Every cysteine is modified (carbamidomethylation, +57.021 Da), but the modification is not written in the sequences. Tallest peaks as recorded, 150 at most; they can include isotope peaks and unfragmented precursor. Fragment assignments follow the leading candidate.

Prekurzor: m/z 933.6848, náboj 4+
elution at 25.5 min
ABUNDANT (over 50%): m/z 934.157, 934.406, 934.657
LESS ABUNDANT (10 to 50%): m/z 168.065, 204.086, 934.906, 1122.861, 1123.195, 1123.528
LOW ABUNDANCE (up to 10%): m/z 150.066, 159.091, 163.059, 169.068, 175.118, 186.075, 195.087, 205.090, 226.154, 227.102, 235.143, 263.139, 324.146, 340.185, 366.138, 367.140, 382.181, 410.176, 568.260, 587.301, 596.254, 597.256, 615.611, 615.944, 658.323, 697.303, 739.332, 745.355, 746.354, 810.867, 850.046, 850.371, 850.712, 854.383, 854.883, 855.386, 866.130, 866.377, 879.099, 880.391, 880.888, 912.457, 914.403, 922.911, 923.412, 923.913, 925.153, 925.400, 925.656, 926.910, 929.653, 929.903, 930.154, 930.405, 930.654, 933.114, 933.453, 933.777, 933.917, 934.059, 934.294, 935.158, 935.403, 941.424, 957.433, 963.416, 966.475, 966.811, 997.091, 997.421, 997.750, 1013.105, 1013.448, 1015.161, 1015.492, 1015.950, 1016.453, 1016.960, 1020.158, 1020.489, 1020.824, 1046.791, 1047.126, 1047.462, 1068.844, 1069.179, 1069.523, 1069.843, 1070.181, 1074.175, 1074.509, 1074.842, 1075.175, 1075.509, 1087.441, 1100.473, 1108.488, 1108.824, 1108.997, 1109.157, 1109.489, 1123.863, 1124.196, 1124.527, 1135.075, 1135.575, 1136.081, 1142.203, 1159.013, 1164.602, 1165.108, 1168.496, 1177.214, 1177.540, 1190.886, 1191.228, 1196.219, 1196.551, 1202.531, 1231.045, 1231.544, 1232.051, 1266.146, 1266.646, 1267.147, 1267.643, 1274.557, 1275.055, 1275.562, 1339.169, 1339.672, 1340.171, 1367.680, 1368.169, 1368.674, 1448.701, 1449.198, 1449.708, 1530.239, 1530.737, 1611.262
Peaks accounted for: nothing assigned
Ranked matches: unassigned
Precursor neutral mass: 3730.710 Da

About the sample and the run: The proteins had been digested by trypsin. The method of fragmentation was HCD.